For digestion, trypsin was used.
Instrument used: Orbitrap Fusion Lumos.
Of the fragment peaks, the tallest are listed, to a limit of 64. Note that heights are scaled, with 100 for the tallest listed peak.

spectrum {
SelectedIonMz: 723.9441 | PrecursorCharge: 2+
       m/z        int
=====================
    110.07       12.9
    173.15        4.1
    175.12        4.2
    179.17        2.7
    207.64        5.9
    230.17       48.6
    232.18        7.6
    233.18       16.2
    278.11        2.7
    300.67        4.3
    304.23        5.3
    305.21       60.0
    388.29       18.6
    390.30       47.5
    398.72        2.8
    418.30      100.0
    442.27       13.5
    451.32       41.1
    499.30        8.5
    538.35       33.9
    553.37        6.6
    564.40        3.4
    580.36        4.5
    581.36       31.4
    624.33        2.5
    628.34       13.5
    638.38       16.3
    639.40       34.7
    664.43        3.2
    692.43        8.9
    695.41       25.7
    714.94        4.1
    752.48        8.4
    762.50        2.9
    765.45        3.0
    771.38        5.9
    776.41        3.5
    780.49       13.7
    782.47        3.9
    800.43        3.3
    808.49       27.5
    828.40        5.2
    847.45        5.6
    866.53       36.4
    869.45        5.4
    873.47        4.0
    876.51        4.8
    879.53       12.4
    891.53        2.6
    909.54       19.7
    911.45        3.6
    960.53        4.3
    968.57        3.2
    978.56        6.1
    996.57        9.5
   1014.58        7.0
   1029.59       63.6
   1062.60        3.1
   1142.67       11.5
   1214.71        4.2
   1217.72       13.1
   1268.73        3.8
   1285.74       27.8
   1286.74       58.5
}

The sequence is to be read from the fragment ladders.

For precursor m/z 723.9441 and charge 2+: neutral mass 1445.874 Da.

For the y series, read from the C-terminus and start from water plus a proton (19.018):
y1 451.32: +432.30 = K(+304.21)
y2 538.35: +87.03 = S
y3 639.40: +101.05 = T
y4 752.48: +113.08 = L/I
y ion 866.53: +114.05 = perhaps N, or G + G
y ion 1029.59: +163.06 = Y
From the final y ion to the whole peptide (MH+): 417.29 = L/I with the terminal +304.21

b ions, from the N-terminus, starting at a proton (1.007):
b1 418.30: +417.29 = L/I with the terminal +304.21
b2 581.36: +163.06 = Y
b3 638.38: +57.02 = G
b4 695.41: +57.03 = G
b5 808.49: +113.08 = L/I
b6 909.54: +101.05 = T
b7 996.57: +87.03 = S
The last b ion falls 432.30 short of MH+ minus water, which corresponds to K(+304.21)

matched_peptide = [TMTpro]-IYGGLTSK[TMTpro]; calculated_mass = 1445.874 Da. Telling L from I takes more than these masses.

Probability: 99%
Annotated peaks:
278.11  internal YGG
305.21  tag ion
390.30  a1
418.30  b1
451.32  y1
538.35  y2
553.37  a2
581.36  b2
638.38  b3
639.40  y3
695.41  b4
714.94  prec-H2O++
752.48  y4
780.49  a5
808.49  b5
866.53  y6
891.53  b6-H2O
909.54  b6
968.57  a7
978.56  b7-H2O
996.57  b7
1029.59  y7